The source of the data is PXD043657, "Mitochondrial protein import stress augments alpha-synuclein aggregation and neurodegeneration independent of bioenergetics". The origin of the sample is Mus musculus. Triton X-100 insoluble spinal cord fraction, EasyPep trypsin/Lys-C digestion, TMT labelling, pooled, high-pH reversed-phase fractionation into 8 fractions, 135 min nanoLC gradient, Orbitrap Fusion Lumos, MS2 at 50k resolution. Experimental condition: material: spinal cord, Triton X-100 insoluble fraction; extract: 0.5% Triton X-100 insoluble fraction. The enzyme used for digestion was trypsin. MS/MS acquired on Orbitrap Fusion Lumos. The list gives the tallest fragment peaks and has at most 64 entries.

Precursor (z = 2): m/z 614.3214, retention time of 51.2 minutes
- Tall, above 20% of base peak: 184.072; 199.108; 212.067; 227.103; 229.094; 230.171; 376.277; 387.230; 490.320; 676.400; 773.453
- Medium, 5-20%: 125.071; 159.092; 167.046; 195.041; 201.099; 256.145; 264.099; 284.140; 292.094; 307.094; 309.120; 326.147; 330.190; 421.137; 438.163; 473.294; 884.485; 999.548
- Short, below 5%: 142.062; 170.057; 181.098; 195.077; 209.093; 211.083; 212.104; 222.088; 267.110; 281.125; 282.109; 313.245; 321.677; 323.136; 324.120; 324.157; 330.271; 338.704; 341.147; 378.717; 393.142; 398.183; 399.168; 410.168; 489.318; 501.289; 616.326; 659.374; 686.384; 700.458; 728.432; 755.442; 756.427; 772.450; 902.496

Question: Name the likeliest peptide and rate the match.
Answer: NNPEPWNK[TMT6plex]
Confidence: 99%

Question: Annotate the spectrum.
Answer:
773.453	y4
490.320	y2
676.400	y3
230.171	whole tag
376.277	y1
229.094	b2
199.108	int. PE-28
227.103	int. PE
387.230	y4^2+
212.067	b2-17
256.145	int. PW-28
309.120	b3-17
284.140	int. PW
326.147	b3
884.485	y5-18
473.294	y2-17
159.092	imm W
201.099	a2
999.548	y6
438.163	b4-17
902.496	y5
659.374	y3-17
398.183	int. PWN
378.717	y4-17^2+
756.427	y4-17
212.104	int. NP
341.147	int. NPE
755.442	y4-18
324.157	int. PEP
211.083	b2-18
209.093	int. PE-18
323.136	int. NPE-18

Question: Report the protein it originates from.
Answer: Cytochrome c oxidase subunit NDUFA4 (Ndufa4, Q62425), residues 49 to 56.

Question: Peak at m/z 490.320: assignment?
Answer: Ion: y2. m/z: 490.320. Corresponds to the last 2 residues (NK), charge 1+.

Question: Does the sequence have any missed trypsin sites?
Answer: Missed sites: 0.